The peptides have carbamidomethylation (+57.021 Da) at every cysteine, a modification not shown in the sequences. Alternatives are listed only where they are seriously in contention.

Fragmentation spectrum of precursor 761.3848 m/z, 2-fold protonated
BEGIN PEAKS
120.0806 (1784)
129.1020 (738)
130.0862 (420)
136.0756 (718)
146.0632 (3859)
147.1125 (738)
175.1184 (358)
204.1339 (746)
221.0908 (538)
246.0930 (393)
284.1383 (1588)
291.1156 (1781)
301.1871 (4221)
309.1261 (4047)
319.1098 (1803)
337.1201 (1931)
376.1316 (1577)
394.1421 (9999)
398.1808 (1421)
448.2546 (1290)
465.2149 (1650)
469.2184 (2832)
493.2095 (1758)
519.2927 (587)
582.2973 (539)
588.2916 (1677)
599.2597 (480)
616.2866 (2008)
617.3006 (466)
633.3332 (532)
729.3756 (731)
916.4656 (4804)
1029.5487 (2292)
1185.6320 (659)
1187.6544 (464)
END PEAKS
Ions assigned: 120.0806 [imm(F)] | 129.1020 [y1-H2O] | 130.0862 [y1-NH3] | 136.0756 [imm(Y)] | 146.0632 [a1] | 147.1125 [y1] | 204.1339 [y2] | 221.0908 [internal YG] | 284.1383 [internal PW] | 301.1871 [y3] | 309.1261 [a2] | 319.1098 [b2-H2O] | 337.1201 [b2] | 376.1316 [b3-H2O] | 394.1421 [b3] | 398.1808 [internal PWN] | 448.2546 [y4] | 465.2149 [a4] | 469.2184 [internal PWNA] | 493.2095 [b4] | 519.2927 [y5] | 616.2866 [internal PWNAF] | 633.3332 [y6] | 916.4656 [y8] | 1029.5487 [y9] | 1185.6320 [y11]
Hits:
#1 [Acetyl]-MYGVLPWNAFPGK (confidence 0.80)

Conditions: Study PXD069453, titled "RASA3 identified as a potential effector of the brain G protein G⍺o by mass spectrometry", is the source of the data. Organism(s): Mus musculus. Experimental condition: material: whole brain lysate immunoprecipitate; treatment: anti-Gαo IP, GTPγS; dose: 100 µM nucleotide; extract: gel plug in-gel tryptic digest. Protease: trypsin. Recorded on Q Exactive Plus.